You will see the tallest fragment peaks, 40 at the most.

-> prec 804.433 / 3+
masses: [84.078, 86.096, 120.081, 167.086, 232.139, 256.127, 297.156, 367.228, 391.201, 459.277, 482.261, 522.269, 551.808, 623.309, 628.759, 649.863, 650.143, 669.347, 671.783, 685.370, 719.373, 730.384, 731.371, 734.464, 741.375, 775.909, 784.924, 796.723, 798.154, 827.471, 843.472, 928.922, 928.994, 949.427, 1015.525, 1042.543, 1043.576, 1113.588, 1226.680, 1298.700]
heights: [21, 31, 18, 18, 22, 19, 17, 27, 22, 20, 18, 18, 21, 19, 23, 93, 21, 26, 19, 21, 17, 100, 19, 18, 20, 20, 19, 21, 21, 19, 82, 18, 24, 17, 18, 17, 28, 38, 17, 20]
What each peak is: y7 (730.38); y13(2+) (649.86); y8 (843.47); b11 (1113.59); L/I immonium (86.10); y10 (1043.58); b4 (367.23); y2 (232.14); y14(2+) (685.37); b16-H2O(2+) (775.91); y13 (1298.70); int(APS) (256.13); b16(2+) (784.92); F immonium (120.08); b5 (482.26); b15-H2O(2+) (719.37); b10 (1042.54)
Likeliest peptide: APVVDKDAFVAPSASIIGDVQVGR
Chance of being right: 90%
Modified residues: none | Matched intensity: 56% | Protein: Gamma carbonic anhydrase 1 (L484_009014, W9RQB8) | Residues: 52-75 | Precursor neutral mass: 2410.277 Da

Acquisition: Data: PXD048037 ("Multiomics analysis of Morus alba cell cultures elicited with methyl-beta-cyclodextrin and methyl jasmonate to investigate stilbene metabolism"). Species of origin: Morus alba. The sample: material: suspension culture cells; extract: total protein, phenol extraction, tryptic digest. Proteins were cut into peptides with trypsin. Instrument used: 6550 iFunnel Q-TOF LC/MS. Fragmentation used: CID.